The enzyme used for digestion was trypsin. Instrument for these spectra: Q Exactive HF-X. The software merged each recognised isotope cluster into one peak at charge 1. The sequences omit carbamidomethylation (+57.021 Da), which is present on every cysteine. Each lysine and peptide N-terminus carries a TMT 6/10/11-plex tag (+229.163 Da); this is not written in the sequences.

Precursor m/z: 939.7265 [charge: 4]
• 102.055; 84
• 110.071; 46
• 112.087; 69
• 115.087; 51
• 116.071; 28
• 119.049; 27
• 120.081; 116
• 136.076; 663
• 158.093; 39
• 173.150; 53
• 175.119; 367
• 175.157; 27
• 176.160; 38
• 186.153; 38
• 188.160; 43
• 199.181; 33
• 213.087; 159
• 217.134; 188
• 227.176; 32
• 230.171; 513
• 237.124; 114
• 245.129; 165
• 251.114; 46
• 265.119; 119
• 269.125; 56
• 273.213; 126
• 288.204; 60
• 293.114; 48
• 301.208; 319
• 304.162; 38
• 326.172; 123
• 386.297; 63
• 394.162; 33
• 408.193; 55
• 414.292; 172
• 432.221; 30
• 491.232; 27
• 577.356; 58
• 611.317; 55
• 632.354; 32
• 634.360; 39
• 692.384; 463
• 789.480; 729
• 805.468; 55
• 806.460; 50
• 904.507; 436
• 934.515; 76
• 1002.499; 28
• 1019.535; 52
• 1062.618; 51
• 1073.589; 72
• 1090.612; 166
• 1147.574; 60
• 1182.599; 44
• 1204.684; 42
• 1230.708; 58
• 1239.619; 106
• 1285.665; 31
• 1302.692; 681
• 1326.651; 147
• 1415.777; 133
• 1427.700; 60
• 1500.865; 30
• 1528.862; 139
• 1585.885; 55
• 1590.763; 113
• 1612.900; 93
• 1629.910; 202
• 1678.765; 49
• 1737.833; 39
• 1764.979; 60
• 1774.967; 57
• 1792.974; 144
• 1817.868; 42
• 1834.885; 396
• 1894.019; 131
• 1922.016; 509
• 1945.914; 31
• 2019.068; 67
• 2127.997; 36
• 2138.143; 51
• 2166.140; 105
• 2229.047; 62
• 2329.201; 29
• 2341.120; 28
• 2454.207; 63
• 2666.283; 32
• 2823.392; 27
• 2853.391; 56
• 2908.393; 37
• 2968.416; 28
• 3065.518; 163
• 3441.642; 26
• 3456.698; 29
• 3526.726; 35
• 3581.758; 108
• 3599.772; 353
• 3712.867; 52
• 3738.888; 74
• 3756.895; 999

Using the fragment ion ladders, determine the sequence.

Precursor: m/z 939.7265; charge: 4+; neutral mass: 3754.877 Da.

y series read C-terminus first; origin at water plus a proton (19.018):
y1 175.119: +156.101 = R
y2 304.162: +129.043 = E
y3 432.221: +128.059 = Q
y4 789.480: +357.259 = K(+229.16)
y5 904.507: +115.027 = D
y6 1019.535: +115.028 = D
y7 1182.599: +163.064 = Y
y8 1239.619: +57.020 = G
y9 1326.651: +87.032 = S
y10 1427.700: +101.049 = T
y11 1590.763: +163.063 = Y
y12 1737.833: +147.070 = F
y13 1834.885: +97.052 = P
y 2341.120: +506.235 = a gap, left open
y 2454.207: +113.087 = L/I
y 2666.283: +212.076 = possibly D + P (order not shown)
From the end of the y ladder to the whole peptide (MH+): 1089.60 = a gap, left open

Starting from a proton (1.007), the b series reads from the N-terminus:
b1 301.208: +300.201 = A with the terminal +229.16
b2 414.292: +113.084 = L/I
b3 577.356: +163.064 = Y
b4 692.384: +115.028 = D
b5 805.468: +113.084 = L/I
b6 934.515: +129.047 = E
b7 1090.612: +156.097 = R
b9 1302.692: +212.080 = possibly D + P (order not shown)
b10 1415.777: +113.085 = L/I
b11 1528.862: +113.085 = L/I
b12 1629.910: +101.048 = T
b13 1792.974: +163.064 = Y
b14 1922.016: +129.042 = E
b15 2019.068: +97.052 = P
b16 2166.140: +147.072 = F
b17 2329.201: +163.061 = Y

Sequence with mass gaps: ALYDLER[212.080 Da]LLTYEPFYTSGYDDKQER. Read L as L or I.

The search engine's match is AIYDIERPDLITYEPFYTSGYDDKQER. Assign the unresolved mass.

PD accounts for the 212.080 gap (calc. 212.080).
The peptide's calculated mass is 3754.877 Da.

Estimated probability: 99%
Ions assigned: immonium E 102.055 | immonium R-NH3 112.087 | immonium F 120.081 | immonium Y 136.076 | y1-NH3 158.093 | y1 175.119 | internal LI-CO 199.181 | internal PD 213.087 | internal PF-CO 217.134 | internal LI 227.176 | tag ion 230.171 | internal TY-CO 237.124 | internal PF 245.129 | internal TY 265.119 | a1 273.213 | internal YE 293.114 | b1 301.208 | y2 304.162 | internal PDL 326.172 | a2 386.297 | internal TYE 394.162 | internal PFY 408.193 | b2 414.292 | y3 432.221 | b3 577.356 | b4 692.384 | y4 789.480 | b5 805.468 | b12-H2O^2 806.460 | y5 904.507 | b6 934.515 | y6-NH3 1002.499 | y6 1019.535 | a7 1062.618 | b7-NH3 1073.589 | b7 1090.612 | y7 1182.599 | y8 1239.619 | b9-NH3 1285.665 | b9 1302.692 | y9 1326.651 | b10 1415.777 | y10 1427.700 | a11 1500.865 | b11 1528.862 | y11 1590.763 | b12 1629.910 | y12 1737.833 | a13 1764.979 | b13-H2O 1774.967 | b13 1792.974 | y13-NH3 1817.868 | y13 1834.885 | a14 1894.019 | b14 1922.016 | y14-H2O 1945.914 | b15 2019.068 | a16 2138.143 | b16 2166.140 | b17 2329.201 | y17 2341.120 | y18 2454.207 | y20 2666.283 | b26 3581.758